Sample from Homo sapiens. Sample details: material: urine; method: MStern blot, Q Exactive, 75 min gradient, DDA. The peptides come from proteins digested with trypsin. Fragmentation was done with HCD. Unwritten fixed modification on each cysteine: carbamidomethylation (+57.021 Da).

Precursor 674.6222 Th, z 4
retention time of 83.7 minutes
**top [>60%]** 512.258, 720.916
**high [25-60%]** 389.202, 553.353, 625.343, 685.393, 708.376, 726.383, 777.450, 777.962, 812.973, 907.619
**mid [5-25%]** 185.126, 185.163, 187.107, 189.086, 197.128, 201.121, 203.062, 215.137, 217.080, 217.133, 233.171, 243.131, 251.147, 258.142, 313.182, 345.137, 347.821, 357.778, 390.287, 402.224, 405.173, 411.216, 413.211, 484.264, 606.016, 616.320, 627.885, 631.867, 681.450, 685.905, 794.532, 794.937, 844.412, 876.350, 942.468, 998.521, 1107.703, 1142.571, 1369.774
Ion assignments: 720.916 y(12)²⁺, 512.258 b(4), 777.450 y(13)²⁺, 812.973 y(14)²⁺, 907.619 y(7), 625.343 b(5), 685.393 y(11)²⁺, 726.383 b(6), 708.376 b(6)-H2O, 553.353 y(4), 1107.703 y(9), 794.532 y(6), 681.450 y(5), 1369.774 y(11), 627.885 y(10)²⁺, 217.080 SE internal, 942.468 b(8), 998.521 b(18)-H2O²⁺, 189.086 TS internal, 185.126 y(4)³⁺, 251.147 b(2), 484.264 a(4), 345.137 SEQ internal, 313.182 b(5)²⁺, 405.173 ADFA internal, 215.137 LT internal, 197.128 LT-H2O internal, 243.131 EL internal
Potential peptides:
1. HLNFLTSEQALADFAELIKHLKR picked at isotope +1 (confidence 0.85)
2. HLNFLTSEQ(+0.98)ALADFAELIKHLKR (confidence 0.05)
PTMs: none; Elemental formula: C123H196N34O34; Calculated mass: 2693.4653 Da; Intensity explained: 70%; Bond coverage: 15 of 22; Protein match: Lysosomal Pro-X carboxypeptidase (PRCP, P42785); Protein positions: 141-163; Neutral mass: 2694.460 Da (M+1 peak)